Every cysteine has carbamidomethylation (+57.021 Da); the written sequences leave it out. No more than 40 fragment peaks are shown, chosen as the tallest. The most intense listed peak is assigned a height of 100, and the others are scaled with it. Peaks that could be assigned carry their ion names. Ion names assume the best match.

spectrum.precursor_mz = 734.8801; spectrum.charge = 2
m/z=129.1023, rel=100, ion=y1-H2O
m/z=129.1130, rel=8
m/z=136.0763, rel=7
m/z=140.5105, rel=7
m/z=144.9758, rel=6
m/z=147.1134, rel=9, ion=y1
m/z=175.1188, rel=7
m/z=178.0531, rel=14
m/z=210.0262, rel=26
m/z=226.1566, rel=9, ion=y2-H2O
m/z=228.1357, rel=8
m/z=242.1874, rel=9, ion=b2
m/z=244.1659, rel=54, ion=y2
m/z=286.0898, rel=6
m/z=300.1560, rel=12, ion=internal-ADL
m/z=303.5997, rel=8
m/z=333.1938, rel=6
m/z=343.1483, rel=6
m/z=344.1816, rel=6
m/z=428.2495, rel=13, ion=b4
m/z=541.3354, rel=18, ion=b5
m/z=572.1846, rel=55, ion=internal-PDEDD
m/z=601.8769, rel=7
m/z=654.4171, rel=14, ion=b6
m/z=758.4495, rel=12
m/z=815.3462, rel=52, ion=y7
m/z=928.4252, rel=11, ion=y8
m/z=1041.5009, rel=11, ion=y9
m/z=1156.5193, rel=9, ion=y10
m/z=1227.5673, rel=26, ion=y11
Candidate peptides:
  IKADLIPDEDDPK (99%)
Modified residues: none | Molecular formula: C64H105N15O24 | Calculated monoisotopic mass: 1467.7457 Da | Bonds covered: 7 of 12 | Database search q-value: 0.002 | Stretches of unproven order: I1-K2, P7-D11

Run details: Protease used: trypsin. MS/MS on Q Exactive, fragmentation by HCD.